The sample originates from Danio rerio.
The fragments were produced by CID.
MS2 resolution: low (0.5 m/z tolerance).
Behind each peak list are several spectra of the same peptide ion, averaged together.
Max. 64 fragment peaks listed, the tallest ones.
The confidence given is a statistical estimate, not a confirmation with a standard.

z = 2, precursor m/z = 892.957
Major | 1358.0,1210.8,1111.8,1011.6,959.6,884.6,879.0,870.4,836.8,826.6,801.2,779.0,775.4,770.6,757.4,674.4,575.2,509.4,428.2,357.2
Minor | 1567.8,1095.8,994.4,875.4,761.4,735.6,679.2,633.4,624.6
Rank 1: [Acetyl]-ADQAFVTLATTDKYAK 0.99
Mods: acetylation on the N-terminus; Elemental formula: C80H125N19O27; Matched intensity: 72%; Bond coverage: 11 of 15
Peak labels:
- 357.2: b(3)
- 428.2: b(4)
- 509.4: y(4)
- 575.2: b(5)
- 624.6: y(5)
- 674.4: b(6)
- 757.4: b(7)-18
- 775.4: b(7)
- 779.0: y(14)^2
- 826.6: y(7)
- 836.8: y(15)^2
- 870.4: b(8)-18
- 959.6: b(9)
- 1111.8: y(10)
- 1210.8: y(11)
- 1358.0: y(12)
- 1567.8: b(14)